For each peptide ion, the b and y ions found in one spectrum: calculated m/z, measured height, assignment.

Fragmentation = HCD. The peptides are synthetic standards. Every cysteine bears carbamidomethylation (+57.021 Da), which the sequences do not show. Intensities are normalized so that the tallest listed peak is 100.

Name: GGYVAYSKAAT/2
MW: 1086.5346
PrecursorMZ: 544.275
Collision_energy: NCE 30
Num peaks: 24
115.050 1 b(2)+
120.066 20 y(1)+
191.103 6 y(2)+
262.140 1 y(3)+
278.114 100 b(3)+
320.669 1 y(6)++
356.187 1 y(7)++
377.182 19 b(4)+
390.235 13 y(4)+
405.721 1 y(8)++
413.708 1 b(8)++
448.219 11 b(5)+
449.227 2 b(9)++
477.267 22 y(5)+
487.253 1 y(9)++
611.282 3 b(6)+
640.330 30 y(6)+
698.314 1 b(7)+
711.367 47 y(7)+
810.436 10 y(8)+
826.409 1 b(8)+
897.446 6 b(9)+
968.484 5 b(10)+
973.499 1 y(9)+

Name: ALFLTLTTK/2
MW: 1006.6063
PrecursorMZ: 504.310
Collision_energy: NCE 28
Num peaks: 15
147.113 2 y(1)+
185.128 29 b(2)+
248.160 4 y(2)+
332.197 12 b(3)+
338.716 1 y(6)++
349.208 8 y(3)+
412.250 8 y(7)++
445.281 1 b(4)+
462.292 7 y(4)+
468.792 2 y(8)++
546.329 1 b(5)+
563.340 43 y(5)+
676.424 45 y(6)+
823.492 100 y(7)+
936.576 2 y(8)+

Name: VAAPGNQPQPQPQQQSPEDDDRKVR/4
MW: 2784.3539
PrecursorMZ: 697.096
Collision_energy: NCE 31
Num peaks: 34
171.113 21 b(2)+
175.119 4 y(1)+
242.150 12 b(3)+
279.695 1 y(4)++
337.209 3 y(5)++
394.722 2 y(6)++
396.224 1 b(5)+
402.282 1 y(3)+
406.202 1 y(10)+++
452.236 1 y(7)++
510.267 3 b(6)+
558.383 4 y(4)+
565.283 5 y(9)++
566.612 28 y(14)+++
608.799 7 y(10)++
609.298 4 y(15)+++
638.326 15 b(7)+
641.649 10 y(16)+++
672.829 6 y(11)++
673.410 2 y(5)+
716.686 2 y(18)+++
735.378 2 b(8)+
736.858 10 y(12)++
788.437 3 y(6)+
800.887 4 y(13)++
838.065 1 b(23)+++
848.744 9 y(22)+++
849.414 100 y(14)++
863.437 11 b(9)+
872.423 2 y(23)+++
913.443 2 y(15)++
961.969 38 y(16)++
1074.525 6 y(18)++
1088.548 3 b(11)+

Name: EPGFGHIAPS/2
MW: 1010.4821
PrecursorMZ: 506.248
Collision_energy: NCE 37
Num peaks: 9
203.103 100 y(2)+
227.103 1 b(2)+
274.140 4 y(3)+
488.214 1 b(5)+
524.283 1 y(5)+
625.273 4 b(6)+
738.357 2 b(7)+
785.394 1 y(8)+
809.394 1 b(8)+

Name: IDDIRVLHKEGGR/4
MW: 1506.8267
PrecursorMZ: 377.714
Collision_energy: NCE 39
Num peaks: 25
175.119 26 y(1)+
229.118 3 b(2)+
232.140 3 y(2)+
273.653 12 y(5)++
289.162 74 y(3)+
342.183 15 y(6)++
344.145 3 b(3)+
351.209 1 y(9)+++
388.904 13 y(10)+++
398.725 2 y(7)++
418.204 100 y(4)+
427.246 2 y(11)+++
448.259 2 y(8)++
457.229 1 b(4)+
465.588 3 y(12)+++
526.310 2 y(9)++
546.299 46 y(5)+
582.852 2 y(10)++
613.330 1 b(5)+
640.365 1 y(11)++
667.365 1 b(12)++
683.358 6 y(6)+
712.399 15 b(6)+
796.442 2 y(7)+
895.511 1 y(8)+

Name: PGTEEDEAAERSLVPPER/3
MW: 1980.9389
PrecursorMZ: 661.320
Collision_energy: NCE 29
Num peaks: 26
155.081 38 b(2)+
175.119 28 y(1)+
249.637 5 y(4)++
256.129 19 b(3)+
385.172 15 b(4)+
401.214 3 y(3)+
477.280 7 y(8)++
498.267 29 y(4)+
514.214 5 b(5)+
541.801 2 y(9)++
577.320 8 y(10)++
593.255 4 b(11)++
597.336 8 y(5)+
612.838 22 y(11)++
629.241 8 b(6)+
677.360 45 y(12)++
693.313 7 b(13)++
734.873 36 y(13)++
742.847 7 b(14)++
797.452 3 y(7)+
799.394 51 y(14)++
863.916 38 y(15)++
904.421 4 b(17)++
914.440 47 y(16)++
942.950 100 y(17)++
1484.686 2 b(14)+

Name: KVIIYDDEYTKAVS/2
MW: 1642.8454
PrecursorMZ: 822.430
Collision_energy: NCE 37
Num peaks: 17
205.118 17 y(2)+
228.171 58 b(2)+
341.255 100 b(3)+
404.250 46 y(4)+
454.339 54 b(4)+
505.298 20 y(5)+
617.402 22 b(5)+
668.361 6 y(6)+
720.374 5 b(12)++
732.429 18 b(6)+
847.456 25 b(7)+
912.431 12 y(8)+
976.499 39 b(8)+
1139.562 25 b(9)+
1190.521 6 y(10)+
1240.610 22 b(10)+
1303.605 5 y(11)+

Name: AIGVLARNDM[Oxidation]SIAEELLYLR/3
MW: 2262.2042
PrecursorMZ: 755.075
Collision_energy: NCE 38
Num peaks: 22
175.119 65 y(1)+
185.128 74 b(2)+
242.150 81 b(3)+
288.203 19 y(2)+
341.218 19 b(4)+
341.224 19 b(7)++
451.266 33 y(3)+
529.277 13 b(10)++
564.350 30 y(4)+
572.793 10 b(11)++
677.434 41 y(5)+
806.477 41 y(6)+
905.462 19 y(15)++
935.520 52 y(7)+
962.004 19 y(16)++
1006.557 100 y(8)+
1040.049 40 y(18)++
1096.591 15 y(19)++
1119.641 18 y(9)+
1144.578 17 b(11)+
1206.673 17 y(10)+
1328.699 14 b(13)+

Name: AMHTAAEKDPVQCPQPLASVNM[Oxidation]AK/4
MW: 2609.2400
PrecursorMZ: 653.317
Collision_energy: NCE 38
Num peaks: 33
147.113 17 y(1)+
218.150 10 y(2)+
221.099 3 b(4)++
340.144 57 b(3)+
365.185 17 y(3)+
441.191 27 b(4)+
473.755 19 y(9)++
478.219 16 b(9)++
479.228 41 y(4)+
480.552 10 b(13)+++
512.229 23 b(5)+
526.745 17 b(10)++
576.279 38 b(11)++
578.297 16 y(5)+
583.266 30 b(6)+
640.309 43 b(12)++
649.313 7 b(18)+++
665.329 51 y(6)+
666.326 20 y(12)++
700.347 4 y(19)+++
712.308 43 b(7)+
720.324 50 b(13)++
730.355 5 y(13)++
736.366 100 y(7)+
768.850 7 b(14)++
832.880 9 b(15)++
840.403 10 b(8)+
849.450 17 y(8)+
946.503 47 y(9)+
955.430 20 b(9)+
1052.483 6 b(10)+
1151.551 9 b(11)+
1279.610 9 b(12)+

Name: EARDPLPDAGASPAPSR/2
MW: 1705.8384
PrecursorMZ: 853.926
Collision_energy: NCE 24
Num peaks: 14
175.119 4 y(1)+
357.188 8 b(3)+
359.204 5 y(3)+
472.215 71 b(4)+
527.294 5 y(5)+
682.352 15 b(6)+
789.405 100 y(16)++
813.421 97 y(9)+
894.432 85 b(8)+
1025.501 9 y(11)+
1180.559 6 b(12)+
1235.638 73 y(13)+
1348.649 8 b(14)+
1350.665 6 y(14)+

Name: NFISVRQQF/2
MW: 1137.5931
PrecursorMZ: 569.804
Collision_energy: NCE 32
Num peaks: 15
166.086 4 y(1)+
262.119 33 b(2)+
294.145 1 y(2)+
375.203 16 b(3)+
422.203 1 y(3)+
439.248 1 y(7)++
462.235 1 b(4)+
578.305 11 y(4)+
677.373 12 y(5)+
717.404 3 b(6)+
764.405 100 y(6)+
845.463 2 b(7)+
877.489 78 y(7)+
973.521 2 b(8)+
1024.557 2 y(8)+